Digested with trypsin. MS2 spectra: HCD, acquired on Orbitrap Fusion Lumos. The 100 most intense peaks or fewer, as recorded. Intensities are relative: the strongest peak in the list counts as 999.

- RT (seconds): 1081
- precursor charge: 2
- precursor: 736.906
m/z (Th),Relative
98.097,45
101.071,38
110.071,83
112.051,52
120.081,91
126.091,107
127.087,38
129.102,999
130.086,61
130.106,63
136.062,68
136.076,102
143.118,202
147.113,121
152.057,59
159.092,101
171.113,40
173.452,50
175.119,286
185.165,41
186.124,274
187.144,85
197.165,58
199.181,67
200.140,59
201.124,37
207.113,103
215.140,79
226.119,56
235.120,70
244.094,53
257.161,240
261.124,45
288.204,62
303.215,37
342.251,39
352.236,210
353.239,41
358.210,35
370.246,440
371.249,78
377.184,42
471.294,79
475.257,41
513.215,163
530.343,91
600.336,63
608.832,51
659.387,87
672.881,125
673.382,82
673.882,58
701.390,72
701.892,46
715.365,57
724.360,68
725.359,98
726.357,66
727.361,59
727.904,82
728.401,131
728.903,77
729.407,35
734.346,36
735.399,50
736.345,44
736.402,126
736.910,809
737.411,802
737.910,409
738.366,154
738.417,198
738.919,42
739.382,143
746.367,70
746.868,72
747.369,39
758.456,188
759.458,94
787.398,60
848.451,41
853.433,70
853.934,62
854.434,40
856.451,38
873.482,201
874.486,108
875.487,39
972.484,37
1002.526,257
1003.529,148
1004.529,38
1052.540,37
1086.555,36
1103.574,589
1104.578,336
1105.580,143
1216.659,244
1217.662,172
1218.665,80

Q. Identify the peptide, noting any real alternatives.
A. AGKLTEDVENKLR
ID confidence: 0.99

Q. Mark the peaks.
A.
y1 175.119
y2 288.204
y4 530.343
y5 659.387
y6 758.456
y7 873.482
y8 1002.526
y9 1103.574
y10 1216.659
y10(2+) 608.832
y11(2+) 672.881
y12(2+) 701.390
b3 257.161
b4 370.246
b5 471.294
b6 600.336
b7 715.365
y7-17 856.451
y9-17 1086.555
b4-18 352.236
a2 101.071
a4 342.251
p-18(2+) 727.904
p-17(2+) 728.401
p(2+) 736.910
internal-GK 186.124
internal-LT-28 187.144
internal-LT 215.140
internal-EN 244.094
b4-18 13C 353.239
b4 13C 371.249
y11(2+) 13C 673.382
y11(2+) 13C2 673.882
y12(2+) 13C 701.892
p-17(2+) 13C 728.903
p-17(2+) 13C2 729.407
p(2+) 13C 737.411
p(2+) 13C2 737.910
p(2+) 13C3 738.417
y6 13C 759.458
y7 13C 874.486
y7 13C2 875.487
y8 13C 1003.529
y8 13C2 1004.529
y9 13C 1104.578
y9 13C2 1105.580
y10 13C 1217.662
y10 13C2 1218.665

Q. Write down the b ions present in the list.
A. b3, b4, b5, b6 and b7.

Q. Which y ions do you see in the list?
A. y1, y2, y4, y5, y6, y7, y8, y9, y10, y11 and y12.

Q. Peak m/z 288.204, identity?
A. m/z 288.204 is labelled y2, which refers to the last 2 residues (LR), charge 1+.

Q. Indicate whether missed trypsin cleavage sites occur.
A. Cleavage was missed after K3 and K11, for a total of 2.